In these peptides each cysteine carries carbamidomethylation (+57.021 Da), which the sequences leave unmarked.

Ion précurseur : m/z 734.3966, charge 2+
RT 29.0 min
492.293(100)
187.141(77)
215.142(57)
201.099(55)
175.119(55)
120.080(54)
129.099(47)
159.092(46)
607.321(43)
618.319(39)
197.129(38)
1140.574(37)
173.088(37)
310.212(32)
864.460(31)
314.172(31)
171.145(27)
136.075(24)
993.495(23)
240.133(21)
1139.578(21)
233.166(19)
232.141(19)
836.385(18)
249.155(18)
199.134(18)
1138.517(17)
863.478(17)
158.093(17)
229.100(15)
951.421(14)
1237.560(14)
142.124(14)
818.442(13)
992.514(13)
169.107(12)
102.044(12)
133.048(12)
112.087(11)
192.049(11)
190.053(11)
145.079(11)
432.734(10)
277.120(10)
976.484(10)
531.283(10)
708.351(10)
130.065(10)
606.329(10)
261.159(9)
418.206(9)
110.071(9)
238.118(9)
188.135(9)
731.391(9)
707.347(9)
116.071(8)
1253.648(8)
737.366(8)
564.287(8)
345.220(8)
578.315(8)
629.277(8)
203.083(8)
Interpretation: ITIFEKEN(deam)FIGR 99%
Monoisotopic mass: 1466.7769 Da; Mass error: +1.2 ppm; Bond coverage: 9 of 11; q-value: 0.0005; Neutral mass: 1466.779 Da
Annotated peaks: y1 175.119 | y2 232.141 | y3 345.220 | y4 492.293 | y5 607.321 | y7 864.460 | y7^2+ 432.734 | y8 993.495 | y9 1140.574 | y10 1253.648 | b2 215.142 | b8 976.484 | y1-NH3 158.093 | y10-H2O^2+ 618.319 | b2-H2O 197.129 | b3-H2O 310.212 | a2 187.141 | int(IF-CO) 233.166 | int(IF) 261.159 | int(FE) 277.120 | imm(R-NH3) 112.087 | imm(F) 120.080

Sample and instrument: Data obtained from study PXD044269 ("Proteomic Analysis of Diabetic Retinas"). The sample derives from Mus musculus. Experimental condition: strain: C57BL/6J; material: retina; extract: global proteome (no glycan enrichment). Proteins were cut into peptides with trypsin. Which instrument? LTQ Orbitrap Velos.